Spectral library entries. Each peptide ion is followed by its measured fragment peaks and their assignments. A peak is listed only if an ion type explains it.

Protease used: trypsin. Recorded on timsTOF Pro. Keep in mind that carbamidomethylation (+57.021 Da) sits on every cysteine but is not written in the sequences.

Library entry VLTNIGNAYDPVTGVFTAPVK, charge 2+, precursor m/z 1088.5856
343.230 33 = y3 | 414.270 23 = y4 | 513.338 28 = a5 | 541.334 84 = b5 |
662.387 47 = y6 | 712.397 20 = b7 | 766.409 32 = b8-NH3 | 783.434 38 = b8 |
818.474 17 = y8 | 929.464 16 = b9-NH3 | 946.494 29 = b9 | 1061.528 76 = b10 |
1115.644 73 = y11 | 1230.670 42 = y12 | 1393.737 30 = y13 | 1964.012 50 = y19 |
2176.162 999 = parent
Match probability: 0.99

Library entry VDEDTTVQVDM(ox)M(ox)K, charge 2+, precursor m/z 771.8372
316.153 38 = a3 | 329.179 32 = internal TVQ | 344.142 71 = b3 | 346.124 66 = internal EDT |
360.103 66 = internal DED | 377.182 24 = y3-CH4SO | 441.179 86 = y3 | 459.171 152 = b4 |
461.150 150 = internal DEDT | 492.212 139 = y4-CH4SO | 532.223 52 = a5 | 542.212 41 = b5-H2O |
542.759 29 = y9++ | 556.211 425 = y4 | 560.220 168 = b5 | 591.277 124 = y5-CH4SO |
643.255 348 = b6-H2O | 655.278 408 = y5 | 661.266 200 = b6 | 713.291 29 = y12-H2O++ |
719.338 382 = y6-CH4SO | 732.338 24 = a7 | 739.839 37 = parent-CH4SO++ | 740.341 50 = parent-CH4SO++ M+1 |
742.324 192 = b7-H2O | 760.335 170 = b7 | 762.832 164 = parent-H2O++ | 763.331 207 = parent-NH3++ |
765.326 36 = y6-H2O | 766.311 254 = y6-NH3 | 783.334 999 = y6 | 818.404 145 = y7-CH4SO |
870.385 48 = b8-H2O | 882.406 533 = y7 | 888.395 136 = b8 | 919.453 133 = y8-CH4SO |
966.434 55 = y8-NH3 | 969.448 43 = b9-H2O | 983.452 504 = y8 | 987.465 62 = b9 |
1020.498 37 = y9-CH4SO | 1084.492 157 = y9 | 1135.525 26 = y10-CH4SO | 1199.529 79 = y10 |
1328.576 130 = y11 | 1443.598 38 = y12 | 1542.662 365 = parent
Match probability: 0.99

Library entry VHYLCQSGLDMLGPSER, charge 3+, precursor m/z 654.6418
237.137 164 = b2 | 391.191 76 = y3 | 400.197 433 = b3 | 488.246 447 = y4 |
528.237 124 = y5-NH3 | 529.760 67 = b9++ | 545.266 999 = y5 | 641.323 223 = y6-NH3 |
644.278 108 = b11-NH3++ | 648.970 86 = parent-NH3+++ | 658.352 956 = y6 | 673.311 132 = b5 |
789.391 145 = y7 | 790.388 149 = y7 M+1 | 801.370 115 = b6 | 870.386 100 = b7-H2O |
888.395 330 = b7 | 904.414 440 = y8 | 945.422 403 = b8 | 1017.497 90 = y9 |
1161.561 60 = y11 | 1173.535 866 = b10
Match probability: 0.99

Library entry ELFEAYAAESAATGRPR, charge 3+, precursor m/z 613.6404
348.153 68 = internal FEA | 390.200 55 = b3 | 408.226 221 = y8++ | 428.274 67 = y3 |
468.269 100 = y4-NH3 | 501.231 106 = b4-H2O | 508.263 165 = y10++ | 508.767 195 = y10++ M+1 |
534.778 62 = y11-H2O++ | 543.786 482 = y11++ | 625.320 382 = y12++ | 640.355 68 = y6-NH3 |
651.834 91 = y13-H2O++ | 660.835 999 = y13++ | 711.394 61 = y7-NH3 | 716.353 157 = y14-H2O++ |
728.410 113 = y7 | 798.423 224 = y8-NH3 | 815.440 91 = y8 | 855.431 77 = y16++ |
927.453 64 = y9-NH3 | 944.492 300 = y9 | 1449.705 657 = y14 | 1596.773 722 = y15
Match probability: 0.99

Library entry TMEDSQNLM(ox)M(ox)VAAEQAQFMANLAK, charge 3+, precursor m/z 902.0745
428.252 88 = y4-NH3 | 445.276 119 = y4 | 499.286 80 = y5-NH3 | 516.307 350 = y5 |
647.352 733 = y6 | 777.390 142 = y7-NH3 | 794.421 999 = y7 | 806.298 414 = b7 |
905.460 186 = y8-NH3 | 919.381 464 = b8 | 922.479 937 = y8 | 993.516 898 = y9 |
1048.403 272 = b9-H2O | 1049.399 371 = b9-NH3 | 1066.418 80 = b9 | 1104.556 226 = y10-NH3 |
1121.575 617 = y10 | 1195.447 84 = b10-H2O | 1213.455 761 = b10 | 1250.620 134 = y11 |
1251.627 178 = y11 M+1 | 1295.500 91 = b11-NH3 | 1304.637 103 = y12-NH3 | 1305.630 153 = y12-NH3 M+1 |
1321.649 242 = y12 | 1392.698 400 = y13 | 1583.639 166 = b14 | 1785.809 308 = y16
Match probability: 0.90
Not ruled out: TM(ox)EDSQNLMM(ox)VAAEQAQFMANLAK (confidence 0.05)